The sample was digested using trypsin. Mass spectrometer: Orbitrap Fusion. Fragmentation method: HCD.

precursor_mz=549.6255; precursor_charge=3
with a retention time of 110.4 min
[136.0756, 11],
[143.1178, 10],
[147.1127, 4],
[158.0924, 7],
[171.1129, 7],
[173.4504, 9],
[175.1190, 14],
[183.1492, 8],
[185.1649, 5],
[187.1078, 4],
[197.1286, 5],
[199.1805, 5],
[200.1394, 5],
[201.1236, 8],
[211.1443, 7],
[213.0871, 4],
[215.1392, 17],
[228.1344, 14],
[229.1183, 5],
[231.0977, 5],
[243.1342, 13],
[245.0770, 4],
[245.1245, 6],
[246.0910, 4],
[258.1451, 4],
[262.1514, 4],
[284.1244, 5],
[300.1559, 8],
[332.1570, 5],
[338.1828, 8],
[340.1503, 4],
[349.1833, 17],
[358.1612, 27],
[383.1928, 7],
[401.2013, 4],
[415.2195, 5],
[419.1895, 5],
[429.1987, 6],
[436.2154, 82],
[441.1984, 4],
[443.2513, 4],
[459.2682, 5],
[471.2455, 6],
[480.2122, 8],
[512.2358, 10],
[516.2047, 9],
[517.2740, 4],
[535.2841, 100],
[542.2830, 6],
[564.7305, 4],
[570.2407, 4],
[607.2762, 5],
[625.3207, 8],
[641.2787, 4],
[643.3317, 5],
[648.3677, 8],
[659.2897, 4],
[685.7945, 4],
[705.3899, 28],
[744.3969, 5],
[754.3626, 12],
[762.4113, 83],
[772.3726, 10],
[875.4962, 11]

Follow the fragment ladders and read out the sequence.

The precursor m/z of 549.6255 at charge 3+ translates to a neutral mass of 1645.855 Da.

Here is the y series, read from the C-terminus and starting from water plus a proton (19.018):
y1 175.1190: +156.1012 = R
y2 262.1514: +87.0324 = S
y3 349.1833: +87.0319 = S
y4 436.2154: +87.0321 = S
y5 535.2841: +99.0687 = V
y6 648.3677: +113.0836 = L/I
y7 705.3899: +57.0222 = G
y8 762.4113: +57.0214 = G
y9 875.4962: +113.0849 = L/I
Remainder from the last y ion to MH+: 771.37 = a gap (residues unknown)

b ladder as read from the N-terminus, with a proton (1.007) as the base:
b2 243.1342: +242.1269 = a gap that may be E + L/I, or K + N (this step gives no order)
b3 358.1612: +115.0270 = D
b4 471.2455: +113.0843 = L/I
b5 542.2830: +71.0375 = A
b6 643.3317: +101.0487 = T
b7 772.3726: +129.0409 = E

Putting the steps together: <gap 242.1269>DLATELGGLVSSSR. This is not a full sequence. Any L could be I.

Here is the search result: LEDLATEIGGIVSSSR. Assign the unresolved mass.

LE accounts for the 242.1269 gap (calc. 242.127).
Whole peptide: calculated 1645.852 Da, measured 1645.855.

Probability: 99%
Assignments: 143.1178 [internal IG-CO] | 158.0924 [y_1-NH3] | 171.1129 [internal IG] | 175.1190 [y_1] | 187.1078 [internal VS] | 201.1236 [internal DL-CO] | 213.0871 [internal TE-H2O] | 215.1392 [a_2] | 228.1344 [internal IGG] | 229.1183 [internal DL] | 231.0977 [internal TE] | 243.1342 [b_2] | 245.0770 [internal ED] | 245.1245 [y_2-NH3] | 262.1514 [y_2] | 300.1559 [internal DLA] | 332.1570 [y_3-NH3] | 340.1503 [b_3-H2O] | 349.1833 [y_3] | 358.1612 [b_3] | 401.2013 [internal DLAT] | 415.2195 [internal LATE] | 419.1895 [y_4-NH3] | 429.1987 [internal EDLA] | 436.2154 [y_4] | 443.2513 [a_4] | 471.2455 [b_4] | 517.2740 [y_5-H2O] | 535.2841 [y_5] | 542.2830 [b_5] | 625.3207 [b_6-H2O] | 643.3317 [b_6] | 648.3677 [y_6] | 705.3899 [y_7] | 744.3969 [y_8-H2O] | 754.3626 [b_7-H2O] | 762.4113 [y_8] | 772.3726 [b_7] | 875.4962 [y_9]